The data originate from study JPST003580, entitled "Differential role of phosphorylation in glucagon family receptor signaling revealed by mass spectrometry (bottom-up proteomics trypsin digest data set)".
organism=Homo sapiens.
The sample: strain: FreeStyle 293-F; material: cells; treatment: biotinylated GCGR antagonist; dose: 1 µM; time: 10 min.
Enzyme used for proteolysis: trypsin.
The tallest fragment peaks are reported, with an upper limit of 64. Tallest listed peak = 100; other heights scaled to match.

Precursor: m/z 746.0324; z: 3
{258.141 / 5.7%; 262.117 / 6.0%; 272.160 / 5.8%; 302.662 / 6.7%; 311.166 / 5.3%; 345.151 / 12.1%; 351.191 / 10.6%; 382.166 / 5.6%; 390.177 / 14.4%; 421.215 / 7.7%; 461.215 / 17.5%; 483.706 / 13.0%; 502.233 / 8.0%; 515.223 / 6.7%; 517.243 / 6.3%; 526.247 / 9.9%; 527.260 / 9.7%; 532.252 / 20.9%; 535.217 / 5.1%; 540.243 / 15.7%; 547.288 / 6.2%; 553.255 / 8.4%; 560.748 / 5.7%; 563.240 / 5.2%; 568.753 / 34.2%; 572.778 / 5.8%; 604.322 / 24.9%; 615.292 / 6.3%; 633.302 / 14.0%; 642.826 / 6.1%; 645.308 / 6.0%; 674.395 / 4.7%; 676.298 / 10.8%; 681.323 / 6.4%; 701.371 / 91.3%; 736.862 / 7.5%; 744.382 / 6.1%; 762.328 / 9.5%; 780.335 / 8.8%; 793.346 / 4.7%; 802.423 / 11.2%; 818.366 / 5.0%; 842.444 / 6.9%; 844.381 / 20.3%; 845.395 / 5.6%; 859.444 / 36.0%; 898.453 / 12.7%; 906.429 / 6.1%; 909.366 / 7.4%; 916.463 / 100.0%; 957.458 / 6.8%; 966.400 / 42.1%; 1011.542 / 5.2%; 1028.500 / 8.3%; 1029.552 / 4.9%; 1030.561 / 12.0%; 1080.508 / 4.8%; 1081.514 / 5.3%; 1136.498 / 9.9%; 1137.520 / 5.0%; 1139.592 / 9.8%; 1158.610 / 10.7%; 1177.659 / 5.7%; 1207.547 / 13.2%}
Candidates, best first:
  [Carbamidomethyl]-FGQAATM[Oxidation]EGIGAIGGTPPAFNR | 70%
Neutral mass: 2235.075 Da
Ion assignments: 604.32: y5, 302.66: y5++, 701.37: y6, 351.19: y6++, 802.42: y7, 859.44: y8, 916.46: y9, 1029.55: y10, 262.12: b2, 390.18: b3, 461.22: b4, 532.25: b5, 633.30: b6, 780.34: b7, 909.37: b8, 966.40: b9, 1136.50: b11, 1207.55: b12, 421.22: y8-H2O++, 898.45: y9-H2O, 1011.54: y10-H2O, 1139.59: y12-H2O, 515.22: b5-NH3, 615.29: b6-H2O, 762.33: b7-H2O, 527.26: int PPAFN